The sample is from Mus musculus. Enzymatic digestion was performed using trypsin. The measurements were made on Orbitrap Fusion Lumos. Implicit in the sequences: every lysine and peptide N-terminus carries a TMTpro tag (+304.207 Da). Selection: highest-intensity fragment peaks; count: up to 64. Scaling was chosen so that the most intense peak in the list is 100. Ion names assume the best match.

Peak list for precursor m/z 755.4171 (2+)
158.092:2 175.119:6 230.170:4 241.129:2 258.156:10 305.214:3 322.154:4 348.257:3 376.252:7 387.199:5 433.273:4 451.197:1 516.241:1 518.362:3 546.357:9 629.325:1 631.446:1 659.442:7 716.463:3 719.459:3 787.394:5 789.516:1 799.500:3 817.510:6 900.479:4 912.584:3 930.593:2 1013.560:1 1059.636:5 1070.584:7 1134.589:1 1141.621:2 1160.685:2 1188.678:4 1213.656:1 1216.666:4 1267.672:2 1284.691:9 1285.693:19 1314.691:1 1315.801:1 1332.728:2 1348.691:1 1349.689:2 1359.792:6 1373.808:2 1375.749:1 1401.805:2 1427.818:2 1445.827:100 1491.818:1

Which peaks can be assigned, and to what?
y_1-NH3 at 158.09 | y_1 at 175.12 | y_2-CH4SO at 258.16 | whole tag at 305.21 | y_2 at 322.15 | a_1 at 348.26 | b_1 at 376.25 | y_3-CH4SO at 387.20 | b_2 at 433.27 | y_3 at 451.20 | y_4-CH4SO at 516.24 | a_3 at 518.36 | b_3 at 546.36 | y_5-CH4SO at 629.33 | a_4 at 631.45 | b_4 at 659.44 | b_5 at 716.46 | y_7-CH4SO at 787.39 | a_6 at 789.52 | b_6-H2O at 799.50 | b_6 at 817.51 | y_8-CH4SO at 900.48 | b_7-H2O at 912.58 | b_7 at 930.59 | y_9-CH4SO at 1013.56 | b_8 at 1059.64 | y_10-CH4SO at 1070.58 | y_10 at 1134.59 | a_9 at 1160.69 | b_9 at 1188.68

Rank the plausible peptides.
AGLLGTLEEM[Oxidation]R
Confidence: 99%

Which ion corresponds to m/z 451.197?
At m/z 451.197: y_3, corresponding to the last 3 residues (EMR), charge 1+.

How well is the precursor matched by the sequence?
We calculate m/z 755.4169, so the error is +0.2 ppm.

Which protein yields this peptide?
Myosin-3 (Myh3, P13541), residues 768 to 778 (not unique: other genes encoding it, 1).